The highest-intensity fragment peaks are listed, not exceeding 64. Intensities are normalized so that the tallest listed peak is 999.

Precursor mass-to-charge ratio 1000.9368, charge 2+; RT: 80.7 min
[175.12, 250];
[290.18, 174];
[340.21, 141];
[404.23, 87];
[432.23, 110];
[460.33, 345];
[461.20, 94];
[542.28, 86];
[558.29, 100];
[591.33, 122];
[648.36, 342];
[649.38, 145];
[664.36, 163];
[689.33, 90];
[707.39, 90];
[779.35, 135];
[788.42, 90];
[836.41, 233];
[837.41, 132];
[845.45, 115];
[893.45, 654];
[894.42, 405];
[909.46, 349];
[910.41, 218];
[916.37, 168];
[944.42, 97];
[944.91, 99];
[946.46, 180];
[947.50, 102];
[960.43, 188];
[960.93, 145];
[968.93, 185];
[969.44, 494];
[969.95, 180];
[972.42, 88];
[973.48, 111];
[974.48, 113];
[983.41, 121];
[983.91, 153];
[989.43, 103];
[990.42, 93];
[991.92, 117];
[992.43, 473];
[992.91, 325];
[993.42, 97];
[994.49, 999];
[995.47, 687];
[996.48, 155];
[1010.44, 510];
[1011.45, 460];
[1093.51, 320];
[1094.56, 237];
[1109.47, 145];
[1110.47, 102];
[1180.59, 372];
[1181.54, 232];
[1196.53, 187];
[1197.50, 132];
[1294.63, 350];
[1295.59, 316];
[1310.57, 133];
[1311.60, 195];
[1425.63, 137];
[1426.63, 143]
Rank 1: LGGGM(ox)GSMNSVTGGMGMGLDR [0.98]
Monoisotopic mass: 1999.8584 Da
Backbone bonds with an ion: 15 of 20
Assigned peaks: 175.12 = y1 | 290.18 = y2 | 404.23 = a5 | 432.23 = b5 | 460.33 = y4 | 461.20 = y4 iso1 | 558.29 = b7-H2O | 591.33 = y5 | 648.36 = y6 | 649.38 = y6 iso1 | 689.33 = b8-H2O | 707.39 = b8 | 779.35 = y7 | 836.41 = y8 | 837.41 = y8 iso1 | 893.45 = y9 | 894.42 = y9 iso1 | 944.42 = y20++ | 989.43 = b11-H2O | 992.43 = parent-H2O++ | 992.91 = parent-NH3++ | 994.49 = y10 | 995.47 = y10 iso1 | 1093.51 = y11 | 1094.56 = y11 iso1 | 1180.59 = y12 | 1181.54 = y12 iso1 | 1294.63 = y13 | 1295.59 = y13 iso1 | 1425.63 = y14 | 1426.63 = y14 iso1

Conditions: Taxonomy: Homo sapiens. enzyme=trypsin. Fragmentation was carried out by HCD, with Orbitrap Fusion Lumos as the instrument. MS2 resolution: low (0.5 m/z tolerance).